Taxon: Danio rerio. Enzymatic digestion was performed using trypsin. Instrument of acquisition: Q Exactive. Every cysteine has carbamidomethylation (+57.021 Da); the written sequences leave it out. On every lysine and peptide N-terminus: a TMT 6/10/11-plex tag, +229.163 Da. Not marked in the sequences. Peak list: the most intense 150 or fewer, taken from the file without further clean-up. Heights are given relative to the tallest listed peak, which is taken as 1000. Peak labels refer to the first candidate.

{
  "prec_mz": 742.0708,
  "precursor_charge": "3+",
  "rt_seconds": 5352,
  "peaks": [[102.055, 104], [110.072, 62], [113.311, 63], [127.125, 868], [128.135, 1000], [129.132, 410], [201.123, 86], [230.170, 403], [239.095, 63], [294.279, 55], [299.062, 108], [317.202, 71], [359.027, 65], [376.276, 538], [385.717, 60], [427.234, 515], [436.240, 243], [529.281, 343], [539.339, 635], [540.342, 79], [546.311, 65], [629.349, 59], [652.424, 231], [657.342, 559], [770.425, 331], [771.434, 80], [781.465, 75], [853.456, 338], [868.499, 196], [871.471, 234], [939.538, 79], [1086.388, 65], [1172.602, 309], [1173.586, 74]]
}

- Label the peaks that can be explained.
  376.276 is y(1); 539.339 is y(2); 652.424 is y(3); 781.465 is y(4); 868.499 is y(5); 939.538 is y(6); 317.202 is b(1); 529.281 is b(3); 657.342 is b(4); 770.425 is b(5); 871.471 is b(6); 1172.602 is b(9); 853.456 is b(6)-H2O; 629.349 is a(4); 201.123 is TV internal; 102.055 is immonium E; 230.170 is whole tag; 127.125 is reporter; 128.135 is reporter; 129.132 is reporter; 540.342 is y(2) iso1; 771.434 is b(5) iso1

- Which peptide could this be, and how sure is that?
  * SPDQITVSDLASELYK (0.99)